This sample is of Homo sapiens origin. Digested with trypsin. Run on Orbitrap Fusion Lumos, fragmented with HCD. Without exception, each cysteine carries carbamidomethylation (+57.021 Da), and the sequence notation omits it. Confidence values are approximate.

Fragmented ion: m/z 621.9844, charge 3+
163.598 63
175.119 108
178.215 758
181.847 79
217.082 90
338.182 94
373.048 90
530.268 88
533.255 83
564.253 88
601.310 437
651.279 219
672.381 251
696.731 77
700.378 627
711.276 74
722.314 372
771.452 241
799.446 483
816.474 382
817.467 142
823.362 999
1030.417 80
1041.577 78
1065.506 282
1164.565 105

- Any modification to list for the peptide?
  Yes, it has a diglycine remnant of ubiquitin on K8.

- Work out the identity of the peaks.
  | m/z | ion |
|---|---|
| 175.119 | y(1) |
| 217.082 | int SE |
| 530.268 | b(4) |
| 533.255 | y(8)(2+) |
| 564.253 | y(4) |
| 601.310 | b(5) |
| 651.279 | y(5) |
| 672.381 | a(6) |
| 700.378 | b(6) |
| 722.314 | y(6) |
| 771.452 | a(7) |
| 799.446 | b(7) |
| 823.362 | y(7) |
| 1041.577 | b(8) |
| 1065.506 | y(8) |
| 1164.565 | y(9) |

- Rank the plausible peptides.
  REPFAVVK[GG]TASEMER, probability 99%

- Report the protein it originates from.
  Activating molecule in BECN1-regulated autophagy protein 1 (AMBRA1, Q9C0C7), residues 168 to 182.

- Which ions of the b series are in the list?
  b4, b5, b6, b7 and b8.